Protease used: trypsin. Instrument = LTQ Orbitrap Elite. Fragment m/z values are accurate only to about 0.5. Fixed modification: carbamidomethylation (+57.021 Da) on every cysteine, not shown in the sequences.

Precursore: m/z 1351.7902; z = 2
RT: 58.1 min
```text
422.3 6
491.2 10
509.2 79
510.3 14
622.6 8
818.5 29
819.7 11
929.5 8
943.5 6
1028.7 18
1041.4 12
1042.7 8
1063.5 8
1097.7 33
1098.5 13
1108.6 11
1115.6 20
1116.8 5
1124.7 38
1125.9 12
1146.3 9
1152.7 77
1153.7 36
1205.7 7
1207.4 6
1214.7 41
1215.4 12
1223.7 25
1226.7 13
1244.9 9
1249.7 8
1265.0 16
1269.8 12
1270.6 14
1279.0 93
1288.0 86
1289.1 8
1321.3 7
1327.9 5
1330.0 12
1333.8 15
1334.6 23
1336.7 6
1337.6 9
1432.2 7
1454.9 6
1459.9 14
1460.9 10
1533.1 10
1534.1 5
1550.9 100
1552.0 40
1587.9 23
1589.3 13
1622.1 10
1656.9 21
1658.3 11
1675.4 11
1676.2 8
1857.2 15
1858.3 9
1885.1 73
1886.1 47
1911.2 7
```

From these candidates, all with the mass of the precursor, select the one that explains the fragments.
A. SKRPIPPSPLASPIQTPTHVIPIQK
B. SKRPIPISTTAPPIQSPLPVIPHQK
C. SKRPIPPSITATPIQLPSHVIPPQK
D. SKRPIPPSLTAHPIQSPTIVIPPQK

Select B (SKRPIPISTTAPPIQSPLPVIPHQK).

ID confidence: 0.99
Annotation: 1550.9: y14 | 1279.0: b24 2+ | 509.2: y4 | 1152.7: b11 | 1885.1: b18 | 1886.1: b18 isotope | 1214.7: b23 2+ | 1552.0: y14 isotope | 1124.7: a11 | 1153.7: b11 isotope | 1097.7: b21 2+ or y10-H2O | 818.5: y7 | 1587.9: b15 | 1656.9: b16-H2O | 1115.6: y10 | 1028.7: y9 | 1459.9: b14 | 510.3: y4 isotope | 1226.7: y11-NH3 | 1041.4: b20 2+ | 1622.1: y15 | 1460.9: b14 isotope | 1146.3: b22 2+ | 1063.5: b10-H2O | 1249.7: b12 | 622.6: y5 | 1911.2: y18 | 1205.7: b23-H2O 2+ | 1116.8: y10 isotope